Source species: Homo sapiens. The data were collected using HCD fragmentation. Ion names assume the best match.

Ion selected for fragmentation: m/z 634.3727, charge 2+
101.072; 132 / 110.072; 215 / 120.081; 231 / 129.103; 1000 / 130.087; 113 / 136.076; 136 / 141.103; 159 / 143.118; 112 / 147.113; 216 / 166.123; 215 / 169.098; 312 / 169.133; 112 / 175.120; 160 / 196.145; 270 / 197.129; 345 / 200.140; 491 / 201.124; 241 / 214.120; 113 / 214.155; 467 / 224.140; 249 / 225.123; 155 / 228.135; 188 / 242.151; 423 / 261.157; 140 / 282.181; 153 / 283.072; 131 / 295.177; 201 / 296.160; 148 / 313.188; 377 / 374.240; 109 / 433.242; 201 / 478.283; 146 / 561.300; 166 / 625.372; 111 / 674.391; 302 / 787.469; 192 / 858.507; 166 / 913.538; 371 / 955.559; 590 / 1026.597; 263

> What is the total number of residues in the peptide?
Residue count: 12.

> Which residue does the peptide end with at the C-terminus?
Lysine [K].

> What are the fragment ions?
a1	101.07
y1-H2O	129.10
y1-NH3	130.09
AP-CO internal	141.10
y1	147.11
AP internal	169.10
a2	214.16
b2-H2O	224.14
b2-NH3	225.12
b2	242.15
LAP internal	282.18
b3-H2O	295.18
b3-NH3	296.16
b3	313.19
y4	433.24
y9^2+	478.28
y5	561.30
precursor-H2O^2+	625.37
y6	674.39
y7	787.47
y8	858.51
y9	955.56
y10	1026.60

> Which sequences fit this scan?
  QLAPAILQGQTK (prob. 99%)

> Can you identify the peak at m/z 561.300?
It is y5 at m/z 561.300: the last 5 residues (QGQTK), charge 1+.

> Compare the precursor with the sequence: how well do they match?
Calculated m/z 634.3721 implies an error of +1.0 ppm.